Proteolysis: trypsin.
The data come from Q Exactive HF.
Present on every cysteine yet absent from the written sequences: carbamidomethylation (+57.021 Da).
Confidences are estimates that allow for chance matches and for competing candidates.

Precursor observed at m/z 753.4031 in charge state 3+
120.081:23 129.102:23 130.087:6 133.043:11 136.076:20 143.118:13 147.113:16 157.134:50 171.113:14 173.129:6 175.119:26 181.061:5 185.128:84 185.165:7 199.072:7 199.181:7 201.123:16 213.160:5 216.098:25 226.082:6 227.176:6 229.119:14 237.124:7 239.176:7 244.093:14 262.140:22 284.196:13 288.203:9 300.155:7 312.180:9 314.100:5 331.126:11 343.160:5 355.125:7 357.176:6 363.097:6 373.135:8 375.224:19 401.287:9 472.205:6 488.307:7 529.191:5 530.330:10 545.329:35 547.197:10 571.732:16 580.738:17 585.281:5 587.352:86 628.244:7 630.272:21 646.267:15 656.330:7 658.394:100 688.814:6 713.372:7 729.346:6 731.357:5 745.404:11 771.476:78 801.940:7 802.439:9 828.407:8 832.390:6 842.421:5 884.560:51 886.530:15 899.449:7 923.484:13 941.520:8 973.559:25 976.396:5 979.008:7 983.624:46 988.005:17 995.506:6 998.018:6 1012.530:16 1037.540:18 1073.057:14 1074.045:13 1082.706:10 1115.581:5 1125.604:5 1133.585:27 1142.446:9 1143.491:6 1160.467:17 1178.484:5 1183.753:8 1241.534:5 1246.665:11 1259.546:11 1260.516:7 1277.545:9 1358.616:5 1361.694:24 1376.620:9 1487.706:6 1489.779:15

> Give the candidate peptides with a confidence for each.
IAVENELKDICSDILGLLDK [firm]

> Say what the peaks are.
129.102 -> y1-H2O; 130.087 -> y1-NH3; 133.043 -> imm(C(cam)); 147.113 -> y1; 157.134 -> a2; 185.128 -> b2; 262.140 -> y2; 284.196 -> b3; 300.155 -> internal AVE; 343.160 -> internal VEN; 355.125 -> internal ENE-H2O; 357.176 -> internal NEL; 363.097 -> internal CSD; 373.135 -> internal ENE; 375.224 -> y3; 472.205 -> internal VENE; 488.307 -> y4; 545.329 -> y5; 656.330 -> b6; 745.404 -> y13 2+; 801.940 -> y14 2+; 802.439 -> y14 2+ isotope; 886.530 -> y8; 923.484 -> y16 2+; 973.559 -> y9; 979.008 -> y17-H2O 2+; 988.005 -> y17 2+; 995.506 -> b9-NH3; 1012.530 -> b9; 1037.540 -> y18 2+; 1073.057 -> y19 2+; 1115.581 -> y10-H2O; 1125.604 -> b10; 1133.585 -> y10; 1246.665 -> y11; 1361.694 -> y12; 1487.706 -> b13; 1489.779 -> y13
Probably mixed in: SQDSEVGDGTTTVVLLAGELLR (3+), giving 175.119 -> y1; 216.098 -> b2; 288.203 -> y2; 331.126 -> b3; 401.287 -> y3; 530.330 -> y4; 547.197 -> b5; 587.352 -> y5; 646.267 -> b6; 771.476 -> y7; 884.560 -> y8; 983.624 -> y9; 1178.484 -> b12; 1277.545 -> b13; 1376.620 -> b14